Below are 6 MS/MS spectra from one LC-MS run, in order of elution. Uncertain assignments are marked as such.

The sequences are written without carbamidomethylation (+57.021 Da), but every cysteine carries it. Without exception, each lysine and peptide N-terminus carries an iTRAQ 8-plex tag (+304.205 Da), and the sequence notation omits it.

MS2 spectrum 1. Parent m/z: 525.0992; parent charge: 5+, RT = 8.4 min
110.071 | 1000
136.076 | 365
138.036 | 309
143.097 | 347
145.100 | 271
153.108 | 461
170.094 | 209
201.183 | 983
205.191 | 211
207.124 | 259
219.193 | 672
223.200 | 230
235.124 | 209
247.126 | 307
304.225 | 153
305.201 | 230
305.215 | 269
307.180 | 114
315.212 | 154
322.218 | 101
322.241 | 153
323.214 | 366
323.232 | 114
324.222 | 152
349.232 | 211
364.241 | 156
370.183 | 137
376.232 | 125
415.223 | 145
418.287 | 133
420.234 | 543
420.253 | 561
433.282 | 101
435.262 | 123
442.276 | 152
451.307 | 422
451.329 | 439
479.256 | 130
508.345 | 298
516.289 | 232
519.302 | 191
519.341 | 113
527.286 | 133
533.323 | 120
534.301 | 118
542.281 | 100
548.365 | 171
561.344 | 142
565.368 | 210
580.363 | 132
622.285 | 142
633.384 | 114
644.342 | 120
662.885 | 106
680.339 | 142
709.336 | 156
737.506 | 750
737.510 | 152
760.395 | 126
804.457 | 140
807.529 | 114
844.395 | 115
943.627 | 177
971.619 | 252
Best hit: KPHVNIGTIGHVDHGK (confidence 90%)
Modified residues: only the fixed ones | Intensity explained: 14% | Bonds covered: 5 of 15 | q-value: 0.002 | Residues whose order the peaks leave open: P2-H3, V4-I6, G7-I9, G10-H14, G15-K16
Peak assignments: 110.071: imm(H), 433.282: b_6+++, 508.345: y_2, 527.286: y_7++, 737.510: b_1, 943.627: a_3, 971.619: b_3

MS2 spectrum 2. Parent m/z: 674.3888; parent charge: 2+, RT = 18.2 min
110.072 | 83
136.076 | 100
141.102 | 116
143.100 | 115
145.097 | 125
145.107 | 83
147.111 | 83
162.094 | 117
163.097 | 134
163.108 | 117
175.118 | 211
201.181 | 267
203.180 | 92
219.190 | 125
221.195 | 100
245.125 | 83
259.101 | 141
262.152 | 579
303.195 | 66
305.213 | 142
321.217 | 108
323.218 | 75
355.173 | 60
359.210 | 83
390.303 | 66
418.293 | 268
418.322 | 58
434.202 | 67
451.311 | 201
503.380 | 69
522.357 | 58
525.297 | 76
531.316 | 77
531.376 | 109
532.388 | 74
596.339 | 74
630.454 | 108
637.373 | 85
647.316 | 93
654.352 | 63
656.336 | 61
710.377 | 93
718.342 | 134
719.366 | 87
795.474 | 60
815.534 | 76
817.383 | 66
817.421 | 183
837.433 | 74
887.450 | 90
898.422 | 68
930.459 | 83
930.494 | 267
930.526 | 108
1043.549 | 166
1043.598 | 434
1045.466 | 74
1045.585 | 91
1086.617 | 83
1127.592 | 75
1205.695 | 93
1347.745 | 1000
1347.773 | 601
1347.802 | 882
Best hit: LLVANVGDSR (confidence 80%) / LIVANVGDSR (confidence 10%) / ILVANVGDSR (confidence 10%)
Leucine and isoleucine cannot be told apart here.
Peak assignments, assuming the first: 175.118: y_1, 245.125: y_2-NH3, 262.152: y_2, 305.213: whole tag, 390.303: a_1, 418.293: b_1, 434.202: y_4, 503.380: a_2, 531.376: b_2, 630.454: b_3, 647.316: y_6, 718.342: y_7, 815.534: b_5, 817.421: y_8, 930.494: y_9, 1347.802: precursor

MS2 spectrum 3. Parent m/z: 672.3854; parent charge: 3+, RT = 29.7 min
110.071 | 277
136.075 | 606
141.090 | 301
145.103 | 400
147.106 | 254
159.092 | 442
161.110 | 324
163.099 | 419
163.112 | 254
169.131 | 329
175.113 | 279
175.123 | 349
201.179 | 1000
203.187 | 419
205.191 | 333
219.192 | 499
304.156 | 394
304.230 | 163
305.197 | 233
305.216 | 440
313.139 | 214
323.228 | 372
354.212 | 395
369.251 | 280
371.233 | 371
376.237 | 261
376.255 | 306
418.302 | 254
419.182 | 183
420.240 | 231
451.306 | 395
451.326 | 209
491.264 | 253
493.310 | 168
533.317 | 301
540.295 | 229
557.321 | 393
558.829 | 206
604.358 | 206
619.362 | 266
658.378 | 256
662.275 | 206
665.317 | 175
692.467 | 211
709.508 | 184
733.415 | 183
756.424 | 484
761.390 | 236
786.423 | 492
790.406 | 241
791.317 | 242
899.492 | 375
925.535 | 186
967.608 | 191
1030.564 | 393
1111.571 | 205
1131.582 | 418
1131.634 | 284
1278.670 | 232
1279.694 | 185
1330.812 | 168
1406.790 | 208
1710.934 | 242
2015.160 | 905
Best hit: KFTMLQTWPVR (confidence 99%)
Modified residues: only the fixed ones | Intensity explained: 29% | Bonds covered: 8 of 10 | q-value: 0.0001 | Residues whose order the peaks leave open: P9-R11
Peak assignments: 159.092: imm(W), 354.212: y_3-NH3, 369.251: b_1++, 371.233: y_3, 493.310: b_3++, 540.295: y_4-NH3, 557.321: y_4, 558.829: b_4++, 658.378: y_5, 709.508: a_1, 786.423: y_6, 899.492: y_7, 967.608: b_3-H2O, 1030.564: y_8, 1131.582: y_9, 1278.670: y_10, 2015.160: precursor

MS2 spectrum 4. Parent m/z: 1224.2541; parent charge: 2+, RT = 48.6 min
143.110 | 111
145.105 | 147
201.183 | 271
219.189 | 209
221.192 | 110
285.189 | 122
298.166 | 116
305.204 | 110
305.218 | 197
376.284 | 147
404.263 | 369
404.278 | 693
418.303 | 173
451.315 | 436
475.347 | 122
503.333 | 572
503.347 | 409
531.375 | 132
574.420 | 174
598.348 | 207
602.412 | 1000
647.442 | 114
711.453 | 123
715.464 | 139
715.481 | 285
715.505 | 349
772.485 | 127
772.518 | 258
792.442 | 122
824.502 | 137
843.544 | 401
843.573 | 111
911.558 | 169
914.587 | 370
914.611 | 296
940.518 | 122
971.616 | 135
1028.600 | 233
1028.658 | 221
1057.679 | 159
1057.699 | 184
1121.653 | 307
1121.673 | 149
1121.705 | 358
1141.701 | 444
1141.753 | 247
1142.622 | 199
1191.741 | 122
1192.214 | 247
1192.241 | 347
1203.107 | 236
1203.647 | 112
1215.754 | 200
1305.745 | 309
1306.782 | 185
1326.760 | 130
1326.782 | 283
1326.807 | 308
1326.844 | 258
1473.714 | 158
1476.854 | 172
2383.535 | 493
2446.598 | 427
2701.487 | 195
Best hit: VVVLGAAGGIGQPLSLLM(+15.99)K (confidence 99%)
Modified residues: oxidation on M18 | Intensity explained: 41% | Bonds covered: 14 of 18 | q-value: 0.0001 | Residues whose order the peaks leave open: G11-Q12, P13-L14, S15-L17
Peak assignments: 376.284: a_1, 404.278: b_1, 451.315: y_1, 475.347: a_2, 503.347: b_2, 574.420: a_3, 598.348: y_2, 602.412: b_3, 647.442: y_3-CH4SO, 715.505: b_4, 772.518: b_5, 843.573: b_6, 911.558: y_5, 914.587: b_7, 971.616: b_8, 1028.658: b_9, 1121.705: y_7, 1192.241: precursor-CH4SO++, 1215.754: precursor-NH3++, 1306.782: y_9, 1326.807: b_12, 1476.854: y_11

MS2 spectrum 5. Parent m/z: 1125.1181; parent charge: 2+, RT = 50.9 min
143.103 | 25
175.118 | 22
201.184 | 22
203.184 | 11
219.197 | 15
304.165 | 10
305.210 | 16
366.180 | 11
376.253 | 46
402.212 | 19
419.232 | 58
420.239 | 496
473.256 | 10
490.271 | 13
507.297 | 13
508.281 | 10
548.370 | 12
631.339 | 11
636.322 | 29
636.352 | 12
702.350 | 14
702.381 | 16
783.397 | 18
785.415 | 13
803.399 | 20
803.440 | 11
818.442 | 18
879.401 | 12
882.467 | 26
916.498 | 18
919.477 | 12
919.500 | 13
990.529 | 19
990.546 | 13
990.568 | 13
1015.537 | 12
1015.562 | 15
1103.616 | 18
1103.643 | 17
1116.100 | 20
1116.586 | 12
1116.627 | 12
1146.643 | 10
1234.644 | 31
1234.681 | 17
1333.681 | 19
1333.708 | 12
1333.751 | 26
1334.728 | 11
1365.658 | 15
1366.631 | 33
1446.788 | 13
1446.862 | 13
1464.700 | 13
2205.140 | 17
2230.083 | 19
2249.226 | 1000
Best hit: DPNATIVMLATGTGIAPFR (confidence 99%)
Modified residues: only the fixed ones | Intensity explained: 37% | Bonds covered: 13 of 18 | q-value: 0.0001 | Source protein: Ferredoxin--NADP reductase, chloroplastic (Ahy_A01g003976, A0A445EUV7) | Location: 209-227 | Residues whose order the peaks leave open: P2-N3, G12-I15, P17-F18
Peak assignments: 175.118: y_1, 305.210: whole tag, 402.212: y_3-NH3, 419.232: y_3, 420.239: b_1, 473.256: y_4-NH3, 490.271: y_4, 631.339: b_3, 702.381: b_4, 785.415: b_5-H2O, 803.399: b_5, 818.442: y_8, 916.498: b_6, 919.500: y_9, 990.529: y_10, 1015.562: b_7, 1103.616: y_11, 1116.100: precursor-H2O++, 1116.586: precursor-NH3++, 1234.644: y_12, 1333.751: y_13, 1446.788: y_14

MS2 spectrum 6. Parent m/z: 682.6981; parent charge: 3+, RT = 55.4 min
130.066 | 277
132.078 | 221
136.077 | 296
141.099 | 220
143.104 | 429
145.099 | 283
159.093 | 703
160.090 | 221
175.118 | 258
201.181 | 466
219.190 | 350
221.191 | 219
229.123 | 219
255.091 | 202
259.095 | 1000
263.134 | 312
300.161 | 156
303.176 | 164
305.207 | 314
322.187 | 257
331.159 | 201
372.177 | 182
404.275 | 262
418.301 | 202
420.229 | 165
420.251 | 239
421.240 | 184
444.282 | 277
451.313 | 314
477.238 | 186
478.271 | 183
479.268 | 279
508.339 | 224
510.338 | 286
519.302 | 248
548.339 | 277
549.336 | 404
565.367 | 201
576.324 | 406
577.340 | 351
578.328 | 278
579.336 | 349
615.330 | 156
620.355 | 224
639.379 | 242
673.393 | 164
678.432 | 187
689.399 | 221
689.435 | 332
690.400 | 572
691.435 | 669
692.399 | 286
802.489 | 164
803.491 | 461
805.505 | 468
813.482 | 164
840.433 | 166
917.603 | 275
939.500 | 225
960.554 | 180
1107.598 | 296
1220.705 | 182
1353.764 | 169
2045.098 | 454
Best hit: RPPSAFFVFLEEFR (confidence 90%)
Modified residues: only the fixed ones | Intensity explained: 8% | Bonds covered: 7 of 13 | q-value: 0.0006 | Source protein: HMG box domain-containing protein (Ahy_A04g019262, A0A445DFM4) | Location: 51-64 | Residues whose order the peaks leave open: R1-A5, L10-E12
Peak assignments: 175.118: y_1, 322.187: y_2, 813.482: b_5, 840.433: y_6, 939.500: y_7, 960.554: b_6, 1353.764: b_9

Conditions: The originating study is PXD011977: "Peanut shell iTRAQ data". The material is from Arachis hypogaea. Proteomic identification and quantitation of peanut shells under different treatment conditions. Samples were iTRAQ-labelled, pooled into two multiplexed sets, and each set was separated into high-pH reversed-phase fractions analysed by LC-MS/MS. Proteins were cut into peptides with trypsin. Source instrument: TripleTOF 5600.